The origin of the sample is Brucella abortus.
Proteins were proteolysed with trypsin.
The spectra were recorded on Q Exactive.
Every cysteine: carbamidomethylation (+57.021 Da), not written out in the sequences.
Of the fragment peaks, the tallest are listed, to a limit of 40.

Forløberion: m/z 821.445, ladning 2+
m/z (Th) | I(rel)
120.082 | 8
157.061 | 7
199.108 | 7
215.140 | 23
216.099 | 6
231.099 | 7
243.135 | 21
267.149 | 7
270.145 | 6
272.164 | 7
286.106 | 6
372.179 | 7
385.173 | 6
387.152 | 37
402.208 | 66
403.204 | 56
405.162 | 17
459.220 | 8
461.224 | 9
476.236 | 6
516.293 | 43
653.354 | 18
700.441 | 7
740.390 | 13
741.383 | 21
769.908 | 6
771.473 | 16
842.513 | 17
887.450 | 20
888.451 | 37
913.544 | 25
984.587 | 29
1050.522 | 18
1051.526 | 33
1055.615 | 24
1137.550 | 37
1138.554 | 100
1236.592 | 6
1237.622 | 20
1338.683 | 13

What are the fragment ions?
  984.587 y11
  913.544 y10
  1055.615 y12
  215.140 a2
  243.135 b2
  842.513 y9
  771.473 y8
  700.441 y7
  372.179 b3

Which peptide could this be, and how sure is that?
1. LEESQAAAAAGQIALAK, 99%
Likely interfering peptide: SSETVSYFSHPFPR, 2+, precursor 820.89. Ions: b4 405.162, y4 516.293, y5 653.354, y6 740.390, y7 887.450, y8 1050.522, y9 1137.550